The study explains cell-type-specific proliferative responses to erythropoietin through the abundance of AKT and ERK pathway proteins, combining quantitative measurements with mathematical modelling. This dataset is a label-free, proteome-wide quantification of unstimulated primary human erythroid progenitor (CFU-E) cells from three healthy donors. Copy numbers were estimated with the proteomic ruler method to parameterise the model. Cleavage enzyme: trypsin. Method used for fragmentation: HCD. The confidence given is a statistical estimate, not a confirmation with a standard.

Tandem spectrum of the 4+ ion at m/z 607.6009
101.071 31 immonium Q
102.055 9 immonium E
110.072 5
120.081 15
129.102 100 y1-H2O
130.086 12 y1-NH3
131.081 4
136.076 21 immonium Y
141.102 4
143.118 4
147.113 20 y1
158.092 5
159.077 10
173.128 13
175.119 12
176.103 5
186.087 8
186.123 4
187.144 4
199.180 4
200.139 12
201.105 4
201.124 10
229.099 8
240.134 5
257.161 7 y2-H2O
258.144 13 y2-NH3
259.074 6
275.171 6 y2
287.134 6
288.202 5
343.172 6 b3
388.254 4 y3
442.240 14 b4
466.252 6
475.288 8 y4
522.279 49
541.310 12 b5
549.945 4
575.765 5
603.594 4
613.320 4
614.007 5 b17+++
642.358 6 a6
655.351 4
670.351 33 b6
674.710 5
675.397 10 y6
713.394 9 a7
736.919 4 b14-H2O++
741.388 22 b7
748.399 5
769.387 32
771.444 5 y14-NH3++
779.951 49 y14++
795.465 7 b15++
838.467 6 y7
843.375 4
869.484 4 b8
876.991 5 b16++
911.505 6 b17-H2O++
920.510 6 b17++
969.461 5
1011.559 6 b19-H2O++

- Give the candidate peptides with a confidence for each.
  RGEVVEAKPARPVTVYSISLQK (0.99)

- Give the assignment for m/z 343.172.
  m/z 343.172 is labelled b3, which refers to the first 3 residues (RGE), charge 1+.